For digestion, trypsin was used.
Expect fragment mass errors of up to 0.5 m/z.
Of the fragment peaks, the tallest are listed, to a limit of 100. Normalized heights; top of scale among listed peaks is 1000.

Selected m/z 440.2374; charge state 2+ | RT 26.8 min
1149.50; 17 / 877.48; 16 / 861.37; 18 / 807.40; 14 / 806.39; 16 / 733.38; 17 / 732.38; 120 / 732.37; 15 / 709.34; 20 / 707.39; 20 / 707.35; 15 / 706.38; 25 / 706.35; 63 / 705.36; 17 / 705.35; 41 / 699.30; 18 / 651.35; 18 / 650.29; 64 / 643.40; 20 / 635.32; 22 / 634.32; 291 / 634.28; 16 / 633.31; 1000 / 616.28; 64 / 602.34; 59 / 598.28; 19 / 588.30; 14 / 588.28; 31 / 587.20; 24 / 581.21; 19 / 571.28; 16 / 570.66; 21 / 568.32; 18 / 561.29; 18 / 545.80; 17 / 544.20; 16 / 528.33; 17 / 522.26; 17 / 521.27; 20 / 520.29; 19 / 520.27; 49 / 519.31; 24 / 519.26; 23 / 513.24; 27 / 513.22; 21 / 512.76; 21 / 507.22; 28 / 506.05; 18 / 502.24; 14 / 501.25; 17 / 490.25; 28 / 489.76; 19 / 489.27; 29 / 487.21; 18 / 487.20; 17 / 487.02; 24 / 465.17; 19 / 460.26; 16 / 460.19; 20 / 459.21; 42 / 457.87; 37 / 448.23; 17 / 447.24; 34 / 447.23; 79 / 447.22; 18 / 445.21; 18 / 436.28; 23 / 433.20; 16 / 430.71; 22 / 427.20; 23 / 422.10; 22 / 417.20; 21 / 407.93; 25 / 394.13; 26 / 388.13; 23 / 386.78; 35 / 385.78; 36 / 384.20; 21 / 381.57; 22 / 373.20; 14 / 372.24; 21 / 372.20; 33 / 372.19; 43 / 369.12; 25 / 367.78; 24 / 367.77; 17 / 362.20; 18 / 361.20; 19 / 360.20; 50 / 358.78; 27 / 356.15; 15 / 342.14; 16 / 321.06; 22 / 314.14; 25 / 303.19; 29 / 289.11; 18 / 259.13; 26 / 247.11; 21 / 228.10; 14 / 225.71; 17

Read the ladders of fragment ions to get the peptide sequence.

A precursor at m/z 440.2374 with charge 2+ means a neutral mass of 878.460 Da.

Starting from water plus a proton (19.018), the y series reads from the C-terminus:
y 303.19: +284.17 = a gap that may be F + H, or H + M(+15.99), or K/Q + R (this step gives no order)
y 360.20: +57.01 = G
y 447.23: +87.03 = S
y 633.31: +186.08 = W
y 732.38: +99.07 = V
Gap from the last y ion to MH+: 147.09 = F

The b ions, taken from the N-terminus, build up from a proton (1.007):
b2 247.11: +246.10 = a gap that may be D + M, or F + V, or M(+15.99) + V (this step gives no order)
b4 520.27: +273.16 = a gap that may be S + W (this step gives no order)
b 634.32: +114.05 = a mass that would fit N, or G + G
Remaining mass between the last b ion and MH+ - H2O: 227.14 = a gap that may be A + R, or K/Q + V, or L/I + N (this step gives no order)

Joining the ladders at b 634.32 and y 303.19: 57.04 = G

What the steps support is FVWSGG[227.14]; they leave the rest open.

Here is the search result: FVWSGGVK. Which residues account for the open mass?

- VK: calculated 227.163, observed 227.14
Total: 878.465 Da calculated, 878.460 Da from the precursor.

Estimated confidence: 99%
Annotation: 633.31 is y6, 634.32 is b6, 732.38 is y7, 447.23 is y5, 360.20 is y4, 520.27 is b4, 705.35 is a7, 303.19 is y3, 635.32 is b6 iso1, 247.11 is b2